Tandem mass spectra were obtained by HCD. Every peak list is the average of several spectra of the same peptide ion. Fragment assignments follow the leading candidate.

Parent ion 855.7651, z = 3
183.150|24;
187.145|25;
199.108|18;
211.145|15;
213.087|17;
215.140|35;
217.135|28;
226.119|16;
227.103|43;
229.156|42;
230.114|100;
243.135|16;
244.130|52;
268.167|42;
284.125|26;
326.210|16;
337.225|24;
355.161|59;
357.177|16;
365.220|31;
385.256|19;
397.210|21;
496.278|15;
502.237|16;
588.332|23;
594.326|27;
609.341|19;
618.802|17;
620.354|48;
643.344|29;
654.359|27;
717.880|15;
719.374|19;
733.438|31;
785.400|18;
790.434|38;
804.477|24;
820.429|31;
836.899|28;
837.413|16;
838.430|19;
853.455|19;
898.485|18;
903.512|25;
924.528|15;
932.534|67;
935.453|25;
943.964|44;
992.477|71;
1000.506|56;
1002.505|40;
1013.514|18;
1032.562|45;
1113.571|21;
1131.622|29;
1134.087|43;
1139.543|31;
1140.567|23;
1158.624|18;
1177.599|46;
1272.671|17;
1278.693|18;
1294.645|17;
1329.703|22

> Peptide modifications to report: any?
No, none.

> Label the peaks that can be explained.
268.167  b3-H2O
588.332  y5
618.802  y11 2+
719.374  y6
820.429  y7
924.528  b8
935.453  y8
992.477  y9
1139.543  y10
1140.567  y20 2+
1158.624  b10
1272.671  b11
1329.703  b12

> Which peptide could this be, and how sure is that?
1. ATLLQLHFSFNGPFGDTMAEQLK (confidence 99%)

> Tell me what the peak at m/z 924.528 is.
m/z 924.528 is assigned as b8, that is, the first 8 residues (ATLLQLHF), charge 1+.

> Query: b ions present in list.
b8, b10, b11 and b12.